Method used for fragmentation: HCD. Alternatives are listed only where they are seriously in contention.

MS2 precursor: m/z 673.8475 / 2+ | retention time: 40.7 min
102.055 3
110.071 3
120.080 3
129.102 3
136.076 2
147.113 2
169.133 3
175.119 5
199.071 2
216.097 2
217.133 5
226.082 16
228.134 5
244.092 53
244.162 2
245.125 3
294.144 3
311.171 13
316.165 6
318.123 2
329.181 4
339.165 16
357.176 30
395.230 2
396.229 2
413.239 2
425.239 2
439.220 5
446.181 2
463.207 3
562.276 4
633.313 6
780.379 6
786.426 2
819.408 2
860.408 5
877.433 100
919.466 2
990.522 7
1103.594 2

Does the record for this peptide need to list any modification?
Reportable modification: yes; carbamidomethylation on C10.

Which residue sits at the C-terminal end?
Residue: arginine (R).

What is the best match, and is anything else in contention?
ENLLPFAVQC[+57.0215]R (prob. 99%)

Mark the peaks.
102.055 a1; 120.080 Imm-F; 175.119 y1; 216.097 a2; 226.082 b2-H2O; 228.134 internal NL; 244.092 b2; 316.165 internal PFA; 318.123 y2-NH3; 329.181 a3; 339.165 b3-H2O; 357.176 b3; 439.220 y7 2+; 446.181 y3-NH3; 463.207 y3; 562.276 y4; 633.313 y5; 780.379 y6; 860.408 y7-NH3; 877.433 y7; 990.522 y8; 1103.594 y9